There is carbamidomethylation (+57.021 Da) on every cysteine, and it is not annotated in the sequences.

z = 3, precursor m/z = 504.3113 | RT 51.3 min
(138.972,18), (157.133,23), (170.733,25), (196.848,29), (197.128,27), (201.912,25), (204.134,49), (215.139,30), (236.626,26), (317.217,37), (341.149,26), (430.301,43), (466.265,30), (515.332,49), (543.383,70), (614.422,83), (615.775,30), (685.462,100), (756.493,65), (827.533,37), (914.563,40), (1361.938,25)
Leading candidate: ELLAGLSAAAALLLGK (confident, 99%)
Mods: none
Molecular formula: C69H123N17O20
Calculated monoisotopic mass: 1509.9130 Da
Mass error: -0.6 ppm
Matched intensity: 66%
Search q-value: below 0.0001
Protein match: 4-hydroxy-3-methylbut-2-enyl diphosphate reductase (ispH, A0A0D8FRX4)
Location: 305-320
Residues the ladder does not order: E1-L6, G15-K16
What each peak is: y2+ = 204.134, a2+ = 215.139, y3+ = 317.217, y4+ = 430.301, b5-H2O+ = 466.265, y5+ = 543.383, y6+ = 614.422, y7+ = 685.462, y8+ = 756.493, y9+ = 827.533, y10+ = 914.563

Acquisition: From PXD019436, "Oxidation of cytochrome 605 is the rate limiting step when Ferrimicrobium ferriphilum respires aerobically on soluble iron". The sample is from Ferrimicrobium acidiphilum DSM 19497. Proteins were subjected to digestion with trypsin. Fragmentation: HCD; instrument: Orbitrap Fusion.